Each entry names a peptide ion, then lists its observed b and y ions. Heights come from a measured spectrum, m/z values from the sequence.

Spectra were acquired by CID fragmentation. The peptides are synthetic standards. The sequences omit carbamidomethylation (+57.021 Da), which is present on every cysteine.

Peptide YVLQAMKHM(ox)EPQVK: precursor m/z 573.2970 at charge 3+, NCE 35
236.150 2 y4(2+)
263.139 10 b2
376.223 2 b3
442.718 3 y7(2+)
471.293 5 y4
486.260 22 b8(2+)
504.282 1 b4
506.766 3 y8(2+)
559.778 2 b9(2+)
600.335 2 y5
607.805 19 y10(2+)
624.299 3 b10(2+)
671.834 17 y11(2+)
672.826 4 b11(2+)
728.376 100 y12(2+)
736.855 2 b12(2+)
747.371 2 y6
777.910 7 y13(2+)
786.389 5 b13(2+)
884.429 3 y7

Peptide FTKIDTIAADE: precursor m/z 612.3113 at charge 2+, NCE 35
249.123 3 b2
263.087 23 y2
334.124 9 y3
377.218 3 b3
405.162 25 y4
410.234 2 b7(2+)
445.753 7 b8(2+)
481.271 8 b9(2+)
488.253 1 y9(2+)
490.302 7 b4
518.246 7 y5
538.785 100 b10(2+)
605.329 4 b5
619.293 2 y6
706.377 7 b6
734.320 4 y7
819.461 59 b7
847.404 6 y8
890.498 28 b8
961.535 39 b9
975.499 9 y9
1076.547 34 y10

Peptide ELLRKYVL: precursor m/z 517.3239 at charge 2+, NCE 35
231.170 21 y2
243.134 9 b2
396.261 14 y6(2+)
402.242 25 b6(2+)
451.777 100 b7(2+)
452.803 55 y7(2+)
512.319 4 b4
522.329 4 y4
640.414 38 b5
678.430 11 y5
791.514 21 y6
803.477 36 b6
902.546 11 b7

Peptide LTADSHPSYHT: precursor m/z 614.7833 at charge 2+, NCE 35
215.139 4 b2
257.124 3 y2
371.169 2 y6(2+)
401.203 5 b4
405.193 2 b8(2+)
414.685 5 y7(2+)
472.199 5 y8(2+)
486.725 5 b9(2+)
488.235 3 b5
507.220 22 y4
555.254 100 b10(2+)
558.241 21 y10(2+)
604.273 20 y5
625.294 19 b6
722.347 3 b7
741.331 7 y6
809.379 2 b8
828.363 14 y7
943.390 7 y8
972.442 10 b9
1014.428 13 y9
1115.475 1 y10

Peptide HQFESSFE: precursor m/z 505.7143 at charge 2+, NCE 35
148.060 14 y1
295.129 33 y2
358.654 3 b6(2+)
382.161 9 y3
413.193 2 b3
432.188 13 b7(2+)
469.193 15 y4
542.236 18 b4
598.235 3 y5
629.268 11 b5
716.300 40 b6
863.368 100 b7

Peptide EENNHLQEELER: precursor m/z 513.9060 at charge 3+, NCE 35
175.119 61 y1
209.126 3 y3(2+)
259.092 7 b2
273.648 2 y4(2+)
304.162 32 y2
312.622 1 b5(2+)
338.169 11 y5(2+)
369.164 15 b6(2+)
373.135 1 b3
402.198 16 y6(2+)
417.246 52 y3
433.194 5 b7(2+)
458.740 17 y7(2+)
487.178 5 b4
497.715 93 b8(2+)
527.270 23 y8(2+)
546.288 43 y4
562.236 3 b9(2+)
584.291 31 y9(2+)
618.778 6 b10(2+)
624.237 5 b5
641.313 44 y10(2+)
675.331 100 y5
683.299 2 b11(2+)
705.834 3 y11(2+)
737.321 4 b6
803.389 6 y6

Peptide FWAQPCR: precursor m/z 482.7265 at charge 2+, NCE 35
175.119 10 y1
334.155 60 b2
335.150 11 y2
405.192 13 b3
409.192 5 y6(2+)
432.202 53 y3
533.251 22 b4
560.261 27 y4
630.303 2 b5
631.298 100 y5
790.334 3 b6
817.377 11 y6

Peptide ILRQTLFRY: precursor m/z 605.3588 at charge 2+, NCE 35
338.182 9 y2
383.277 36 b3
485.251 27 y3
492.275 27 y7(2+)
514.822 100 b8(2+)
548.817 18 y8(2+)
598.335 18 y4
699.382 27 y5
725.467 45 b6
827.441 73 y6
872.535 64 b7

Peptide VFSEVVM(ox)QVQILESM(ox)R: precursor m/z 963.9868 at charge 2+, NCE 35
322.154 2 y2
409.186 37 y3
463.219 5 b4
496.266 4 y8(2+)
538.229 75 y4
562.287 12 b5
633.813 8 y10(2+)
651.313 90 y5
661.356 11 b6
683.347 4 y11(2+)
732.881 1 y12(2+)
764.397 55 y6
797.402 5 y13(2+)
808.391 10 b7
840.918 20 y14(2+)
892.456 100 y7
914.453 3 y15(2+)
936.450 27 b8
991.524 31 y8
1035.518 61 b9
1119.583 24 y9
1163.577 34 b10
1266.618 47 y10
1276.661 74 b11
1365.687 33 y11
1389.745 60 b12
1464.755 8 y12
1518.787 34 b13
1605.819 3 b14
1680.829 1 y14
1752.855 4 b15

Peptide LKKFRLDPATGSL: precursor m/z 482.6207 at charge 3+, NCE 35
219.134 2 y2
377.203 1 y4
451.285 22 b7(2+)
535.329 4 b9(2+)
545.293 6 y6
585.853 6 b10(2+)
602.838 4 y11(2+)
614.364 21 b11(2+)
657.880 100 b12(2+)
666.885 3 y12(2+)